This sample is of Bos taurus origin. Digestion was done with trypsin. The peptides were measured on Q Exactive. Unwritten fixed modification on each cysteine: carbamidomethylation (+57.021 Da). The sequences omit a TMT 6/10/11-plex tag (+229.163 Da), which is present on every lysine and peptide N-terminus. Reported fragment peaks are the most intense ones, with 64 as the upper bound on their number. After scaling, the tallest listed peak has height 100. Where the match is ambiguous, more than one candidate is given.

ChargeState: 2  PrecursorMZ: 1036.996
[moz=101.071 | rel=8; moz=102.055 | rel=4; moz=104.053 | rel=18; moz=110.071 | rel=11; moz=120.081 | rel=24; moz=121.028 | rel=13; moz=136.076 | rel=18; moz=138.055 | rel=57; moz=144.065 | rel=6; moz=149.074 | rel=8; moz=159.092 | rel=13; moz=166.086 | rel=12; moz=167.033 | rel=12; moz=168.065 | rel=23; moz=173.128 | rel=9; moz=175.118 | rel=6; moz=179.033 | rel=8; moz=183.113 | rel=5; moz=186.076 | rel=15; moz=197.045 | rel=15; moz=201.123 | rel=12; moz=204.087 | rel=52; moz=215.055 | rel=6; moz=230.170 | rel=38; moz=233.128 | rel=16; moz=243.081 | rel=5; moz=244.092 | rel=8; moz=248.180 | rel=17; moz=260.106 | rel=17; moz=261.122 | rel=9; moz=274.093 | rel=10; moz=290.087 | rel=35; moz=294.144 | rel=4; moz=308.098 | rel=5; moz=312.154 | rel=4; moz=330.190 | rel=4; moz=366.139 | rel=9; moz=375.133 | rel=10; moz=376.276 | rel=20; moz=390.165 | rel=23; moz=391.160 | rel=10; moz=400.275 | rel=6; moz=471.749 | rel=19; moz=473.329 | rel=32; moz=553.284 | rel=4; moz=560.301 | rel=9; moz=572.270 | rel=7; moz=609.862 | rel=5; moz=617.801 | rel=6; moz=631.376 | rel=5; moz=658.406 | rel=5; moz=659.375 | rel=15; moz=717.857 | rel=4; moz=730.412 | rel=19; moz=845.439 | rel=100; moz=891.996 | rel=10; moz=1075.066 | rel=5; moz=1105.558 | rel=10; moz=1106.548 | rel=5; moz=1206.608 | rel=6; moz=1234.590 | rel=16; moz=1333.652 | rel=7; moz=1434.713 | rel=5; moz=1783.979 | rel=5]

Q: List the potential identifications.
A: GICVADPYEVTVMQDF
Reliability: near certain
Alternatives: none found

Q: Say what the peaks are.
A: immonium Q (101.071), immonium E (102.055), immonium M (104.053), immonium F (120.081), immonium Y (136.076), y1 (166.086), intact tag (230.170), int MQD (375.133), int PYE (390.165), y3-H2O (391.160), b2 (400.275), b3 (560.301), a4 (631.376), b4 (659.375), b5 (730.412), b6 (845.439), b8 (1105.558), a9 (1206.608), b9 (1234.590), b10 (1333.652), b11 (1434.713)

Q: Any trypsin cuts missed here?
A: No missed sites.

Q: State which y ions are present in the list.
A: y1.